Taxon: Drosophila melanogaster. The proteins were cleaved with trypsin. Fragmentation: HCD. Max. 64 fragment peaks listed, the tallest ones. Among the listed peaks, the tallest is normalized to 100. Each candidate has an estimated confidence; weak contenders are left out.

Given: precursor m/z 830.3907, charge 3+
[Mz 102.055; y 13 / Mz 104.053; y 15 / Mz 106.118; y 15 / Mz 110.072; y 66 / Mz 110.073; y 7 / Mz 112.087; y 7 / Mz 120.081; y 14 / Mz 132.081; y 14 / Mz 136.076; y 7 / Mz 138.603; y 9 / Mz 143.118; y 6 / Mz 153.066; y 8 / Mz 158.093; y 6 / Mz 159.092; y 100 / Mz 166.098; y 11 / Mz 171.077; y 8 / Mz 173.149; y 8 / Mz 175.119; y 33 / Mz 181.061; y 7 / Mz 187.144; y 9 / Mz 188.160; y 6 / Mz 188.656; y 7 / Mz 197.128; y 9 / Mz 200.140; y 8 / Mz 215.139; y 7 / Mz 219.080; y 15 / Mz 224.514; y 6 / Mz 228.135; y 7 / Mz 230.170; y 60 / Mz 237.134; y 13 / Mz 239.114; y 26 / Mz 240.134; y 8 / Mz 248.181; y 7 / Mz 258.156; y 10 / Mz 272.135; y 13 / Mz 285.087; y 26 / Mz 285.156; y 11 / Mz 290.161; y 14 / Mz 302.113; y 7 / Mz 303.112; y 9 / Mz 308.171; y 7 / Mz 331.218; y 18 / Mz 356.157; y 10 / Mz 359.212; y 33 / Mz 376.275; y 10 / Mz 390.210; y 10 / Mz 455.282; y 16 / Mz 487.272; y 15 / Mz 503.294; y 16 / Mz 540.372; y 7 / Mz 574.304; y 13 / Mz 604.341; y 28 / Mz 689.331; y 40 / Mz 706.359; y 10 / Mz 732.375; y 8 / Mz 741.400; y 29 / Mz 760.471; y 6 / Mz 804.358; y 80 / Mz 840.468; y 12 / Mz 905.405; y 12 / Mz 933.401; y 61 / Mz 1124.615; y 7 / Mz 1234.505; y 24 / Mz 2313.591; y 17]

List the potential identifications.
(tmt)-EQSDDEWDMGNLVHTLTNR [0.99]

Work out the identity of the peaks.
175.119 = y1; 390.210 = y3; 503.294 = y4; 604.341 = y5; 741.400 = y6; 840.468 = y7; 1124.615 = y10; 359.212 = b1; 487.272 = b2; 574.304 = b3; 689.331 = b4; 804.358 = b5; 933.401 = b6; 1234.505 = b8; 158.093 = y1-NH3; 272.135 = y2-NH3; 331.218 = a1; 905.405 = a6; 187.144 = TL-CO internal; 197.128 = TL-H2O internal; 200.140 = NL-CO internal; 215.139 = TL internal; 228.135 = NL internal; 237.134 = VH internal; 239.114 = HT internal; 285.156 = GNL internal; 302.113 = WD internal; 303.112 = MGN internal; 102.055 = imm. E; 104.053 = imm. M; 110.072 = imm. H; 112.087 = imm. R-NH3; 159.092 = imm. W; 230.170 = intact tag

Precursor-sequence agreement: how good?
The calculated value is m/z 830.3903, and the resulting error is +0.4 ppm.